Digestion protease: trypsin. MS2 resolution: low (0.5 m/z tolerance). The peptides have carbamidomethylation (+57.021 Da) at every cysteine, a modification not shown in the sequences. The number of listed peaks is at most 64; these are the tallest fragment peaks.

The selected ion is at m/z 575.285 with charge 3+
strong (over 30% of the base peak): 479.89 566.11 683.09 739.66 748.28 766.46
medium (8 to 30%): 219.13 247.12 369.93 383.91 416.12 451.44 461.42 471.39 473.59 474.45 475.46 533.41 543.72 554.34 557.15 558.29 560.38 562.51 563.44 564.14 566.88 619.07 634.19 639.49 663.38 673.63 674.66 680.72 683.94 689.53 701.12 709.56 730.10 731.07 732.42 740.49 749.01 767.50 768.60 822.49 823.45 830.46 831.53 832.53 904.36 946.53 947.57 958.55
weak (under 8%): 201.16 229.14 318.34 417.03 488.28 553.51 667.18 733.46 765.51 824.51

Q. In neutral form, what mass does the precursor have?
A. (m/z − 1.00728) × 3 = 1722.833 Da.

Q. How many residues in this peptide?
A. 16 residues long.

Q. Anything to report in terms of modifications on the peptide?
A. No modification to report.

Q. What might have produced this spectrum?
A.
* DMIGHLVGPDNSNINK - 99%

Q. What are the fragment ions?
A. a2 (219.13) | b2-H2O (229.14) | b2 (247.12) | b7++ (383.91) | y8++ (451.44) | y9++ (479.89) | y4 (488.28) | b5 (554.34) | y5-NH3 (558.29) | b12++ (619.07) | y13++ (683.09) | y6 (689.53) | b14++ (732.42) | y14++ (739.66) | b7-H2O (748.28) | b7 (766.46) | b7 13C (767.50) | y9 (958.55)

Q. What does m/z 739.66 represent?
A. m/z 739.66 is y14++: the last 14 residues (IGHLVGPDNSNINK), charge 2+.